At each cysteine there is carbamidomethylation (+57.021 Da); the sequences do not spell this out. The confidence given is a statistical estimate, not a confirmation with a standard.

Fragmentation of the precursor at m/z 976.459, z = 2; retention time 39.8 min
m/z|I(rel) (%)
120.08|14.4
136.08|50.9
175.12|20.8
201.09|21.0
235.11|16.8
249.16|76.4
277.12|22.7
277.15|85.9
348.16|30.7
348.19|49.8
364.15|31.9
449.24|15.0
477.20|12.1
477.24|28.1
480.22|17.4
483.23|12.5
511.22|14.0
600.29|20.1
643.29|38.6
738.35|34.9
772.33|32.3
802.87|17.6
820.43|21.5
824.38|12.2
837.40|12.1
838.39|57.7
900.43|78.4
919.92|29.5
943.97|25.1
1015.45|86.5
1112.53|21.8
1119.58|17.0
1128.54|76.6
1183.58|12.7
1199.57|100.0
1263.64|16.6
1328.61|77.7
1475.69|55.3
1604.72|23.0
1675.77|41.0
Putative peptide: IYAEFEALDKEYAAM(diox)R
Confidence in the match: probable, 85%
Other candidates: none found
PTMs: dioxidation on M15 | Elemental formula: C87H130N20O29S | Share of listed intensity explained: 90% | Backbone bonds with an ion: 13 of 15 | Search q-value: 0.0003 | Precursor neutral mass: 1950.903 Da | Order not fixed by the main ion series: A13-M15
Peaks accounted for: 120.08 immonium F, 136.08 immonium Y, 175.12 y1, 201.09 int AE, 235.11 int YA, 249.16 a2, 277.12 int EF, 277.15 b2, 348.16 int AEF, 348.19 b3, 364.15 int YAE, 449.24 a4, 477.20 int AEFE, 477.24 b4, 480.22 y4, 511.22 int YAEF, 600.29 y10++, 643.29 y5, 738.35 y12++, 772.33 y6, 802.87 y13++, 824.38 b7, 838.39 y14++, 900.43 y7, 919.92 y15++, 1015.45 y8, 1128.54 y9, 1199.57 y10, 1328.61 y11, 1475.69 y12, 1604.72 y13, 1675.77 y14

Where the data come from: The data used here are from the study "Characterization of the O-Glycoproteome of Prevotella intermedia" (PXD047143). Sample organism: Prevotella intermedia ATCC 25611 = DSM 20706. Experimental condition: strain: ATCC 25611. Protease for the digest: trypsin. The peptides were measured on Orbitrap Fusion Lumos.